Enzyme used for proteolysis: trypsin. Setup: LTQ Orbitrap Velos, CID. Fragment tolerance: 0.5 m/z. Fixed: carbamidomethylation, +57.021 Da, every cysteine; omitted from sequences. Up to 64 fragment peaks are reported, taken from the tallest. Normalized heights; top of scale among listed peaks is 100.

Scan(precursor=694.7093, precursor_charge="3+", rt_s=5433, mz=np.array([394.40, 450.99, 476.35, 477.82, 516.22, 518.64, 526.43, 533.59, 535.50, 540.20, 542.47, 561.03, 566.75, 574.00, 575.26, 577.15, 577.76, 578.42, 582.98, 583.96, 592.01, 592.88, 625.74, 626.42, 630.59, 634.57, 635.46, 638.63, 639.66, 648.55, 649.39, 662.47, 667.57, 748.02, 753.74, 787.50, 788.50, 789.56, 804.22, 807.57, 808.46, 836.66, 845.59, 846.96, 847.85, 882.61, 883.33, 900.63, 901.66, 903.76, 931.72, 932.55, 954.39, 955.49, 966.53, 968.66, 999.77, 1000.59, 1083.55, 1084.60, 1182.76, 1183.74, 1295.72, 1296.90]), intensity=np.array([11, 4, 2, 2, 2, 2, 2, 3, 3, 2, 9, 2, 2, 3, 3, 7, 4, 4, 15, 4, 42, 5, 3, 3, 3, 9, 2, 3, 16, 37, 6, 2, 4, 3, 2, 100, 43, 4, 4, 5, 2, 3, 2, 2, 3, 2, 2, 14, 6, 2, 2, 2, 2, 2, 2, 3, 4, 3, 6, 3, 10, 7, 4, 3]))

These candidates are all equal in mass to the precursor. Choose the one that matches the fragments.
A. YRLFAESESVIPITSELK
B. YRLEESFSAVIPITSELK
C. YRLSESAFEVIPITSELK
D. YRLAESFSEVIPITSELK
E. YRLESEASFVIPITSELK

C. How many b and y ions match? 17 for A, 18 for B, 22 for C, 20 for D and 19 for E.

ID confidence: confident, 99%
Fragment annotation: 394.40 y7^2+, 476.35 y4, 477.82 b8^2+, 542.47 b9^2+, 582.98 b10-H2O^2+, 592.01 b10^2+, 634.57 y17-H2O^3+, 638.63 y11^2+, 639.66 b11-H2O^2+, 648.55 b11^2+, 787.50 y7, 788.50 y7 13C, 804.22 b14^2+, 807.57 b7, 808.46 b7 13C, 900.63 y8, 901.66 y8 13C, 954.39 b8, 968.66 b17^2+, 999.77 y9, 1000.59 y9 13C, 1083.55 b9, 1084.60 b9 13C, 1182.76 b10, 1183.74 b10 13C, 1295.72 b11, 1296.90 b11 13C